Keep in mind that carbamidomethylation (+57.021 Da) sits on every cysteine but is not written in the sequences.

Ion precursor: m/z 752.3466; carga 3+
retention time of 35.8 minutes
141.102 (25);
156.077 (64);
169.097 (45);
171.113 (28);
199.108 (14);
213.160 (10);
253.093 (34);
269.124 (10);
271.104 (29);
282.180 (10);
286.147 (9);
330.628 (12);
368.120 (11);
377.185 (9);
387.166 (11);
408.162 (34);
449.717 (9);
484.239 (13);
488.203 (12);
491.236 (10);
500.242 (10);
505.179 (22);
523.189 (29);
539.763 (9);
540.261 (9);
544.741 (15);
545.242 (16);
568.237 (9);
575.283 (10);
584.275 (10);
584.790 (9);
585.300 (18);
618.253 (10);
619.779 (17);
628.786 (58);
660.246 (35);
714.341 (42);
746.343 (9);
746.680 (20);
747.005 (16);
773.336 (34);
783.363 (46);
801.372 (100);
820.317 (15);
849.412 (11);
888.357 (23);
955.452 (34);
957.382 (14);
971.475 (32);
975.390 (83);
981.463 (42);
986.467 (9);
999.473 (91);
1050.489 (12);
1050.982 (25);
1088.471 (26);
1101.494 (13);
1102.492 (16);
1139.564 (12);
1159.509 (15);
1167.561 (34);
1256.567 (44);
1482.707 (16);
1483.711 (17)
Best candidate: ERIGEESPTPAISDLHDHDH (confidence 0.99)
Chemical formula: C94H143N29O36; Calculated mass: 2254.0251 Da; Mass error: -3.1 ppm; Matched intensity: 90%; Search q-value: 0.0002; Neutral mass: 2254.018 Da; Order not fixed by the main ion series: E1-R2, I3-E5
Explained peaks:
141.102 (25) "internal-PA-CO";
156.077 (64) "y1";
169.097 (45) "internal-PA";
171.113 (28) "internal-IG";
199.108 (14) "internal-PT";
213.160 (10) "n/a";
253.093 (34) "y2-H2O";
269.124 (10) "b2-NH3";
271.104 (29) "y2";
282.180 (10) "internal-PAI";
286.147 (9) "b2";
330.628 (12) "y5 2+";
368.120 (11) "internal-DHD";
377.185 (9) "n/a";
387.166 (11) "y6 2+";
408.162 (34) "y3";
449.717 (9) "b8 2+";
484.239 (13) "internal-PAISD";
488.203 (12) "y8 2+";
491.236 (10) "b9-H2O 2+";
500.242 (10) "b9 2+";
505.179 (22) "y4-H2O";
523.189 (29) "y4";
539.763 (9) "b10-H2O 2+";
540.261 (9) "b10-H2O 2+ isotope";
544.741 (15) "y9 2+";
545.242 (16) "y9 2+ isotope";
568.237 (9) "n/a";
575.283 (10) "b11-H2O 2+";
584.275 (10) "n/a";
584.790 (9) "n/a";
585.300 (18) "b5";
618.253 (10) "n/a";
619.779 (17) "y11-H2O 2+";
628.786 (58) "y11 2+";
660.246 (35) "y5";
714.341 (42) "b6";
746.343 (9) "parent-H2O 3+";
746.680 (20) "parent-NH3 3+";
747.005 (16) "parent-NH3 3+ isotope";
773.336 (34) "y6";
783.363 (46) "b7-H2O";
801.372 (100) "b7";
820.317 (15) "n/a";
849.412 (11) "n/a";
888.357 (23) "y7";
955.452 (34) "n/a";
957.382 (14) "y8-H2O";
971.475 (32) "a9";
975.390 (83) "y8";
981.463 (42) "b9-H2O";
986.467 (9) "n/a";
999.473 (91) "b9";
1050.489 (12) "b19 2+";
1050.982 (25) "b19 2+ isotope";
1088.471 (26) "y9";
1101.494 (13) "n/a";
1102.492 (16) "n/a";
1139.564 (12) "a11";
1159.509 (15) "y10";
1167.561 (34) "b11";
1256.567 (44) "y11";
1482.707 (16) "b14";
1483.711 (17) "b14 isotope"

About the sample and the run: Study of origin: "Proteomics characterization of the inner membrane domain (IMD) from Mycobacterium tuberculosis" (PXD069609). Source organism: Mycobacterium tuberculosis TBR27. Conditions of this sample: material: inner membrane domain fraction; medium: Middlebrook 7H9 with OADC. The proteins were cleaved with trypsin. Source instrument: Q Exactive.